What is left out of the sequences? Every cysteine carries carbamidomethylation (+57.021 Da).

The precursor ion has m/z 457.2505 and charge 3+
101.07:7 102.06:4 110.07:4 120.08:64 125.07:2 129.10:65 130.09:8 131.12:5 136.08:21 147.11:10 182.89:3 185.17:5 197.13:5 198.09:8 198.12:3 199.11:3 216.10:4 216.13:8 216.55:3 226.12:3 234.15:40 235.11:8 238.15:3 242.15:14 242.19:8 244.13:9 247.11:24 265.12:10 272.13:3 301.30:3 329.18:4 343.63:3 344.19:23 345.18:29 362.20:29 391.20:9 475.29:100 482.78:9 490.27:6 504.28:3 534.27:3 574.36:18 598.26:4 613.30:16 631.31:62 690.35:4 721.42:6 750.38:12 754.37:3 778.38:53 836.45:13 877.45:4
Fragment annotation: 147.11 -> y1 +K, 234.15 -> y2 +S, 362.20 -> y3 +Q, 475.29 -> y4 +L, 238.15 -> y4^2, 574.36 -> y5 +V, 721.42 -> y6 +F, 836.45 -> y7 +D, 482.78 -> y8^2 +K, 129.10 -> y1-18, 130.09 -> y1-17, 216.13 -> y2-18, 344.19 -> y3-18, 345.18 -> y3-17, 631.31 -> b5-18, 778.38 -> b6-18, 877.45 -> b7-18, 102.06 -> a1, 265.12 -> a2, 198.09 -> internal QS-18, 216.10 -> internal QS, 242.15 -> internal LQ, 242.19 -> internal LK, 244.13 -> internal KD, 329.18 -> internal LQS, 391.20 -> internal KDF, 490.27 -> internal KDFV, 504.28 -> internal LKDF, 101.07 -> Imm-Q, 120.08 -> Imm-F, 136.08 -> Imm-Y
Leading candidate: EYLKDFVLQSK
Reliability: very strong, 99%
Mods: none | Chemical formula: C64H100N14O19 | Calculated monoisotopic mass: 1368.7289 Da | Intensity explained: 84% | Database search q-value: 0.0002 | Observed mass: 1368.730 Da

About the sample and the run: The sample derives from Flavobacterium johnsoniae. Sample conditions: strain: CJ1827 (streptomycin-resistant derivative of ATCC 17061); material: cell lysate; medium: Casitone Yeast Extract (CYE); extract: anti-GFP co-immunoprecipitation after DSSO cross-linking. Digestion enzyme: trypsin. The experiment used Q Exactive Plus as its mass spectrometer. Fragment peaks have been charge-reduced to 1+ wherever their charge could be determined.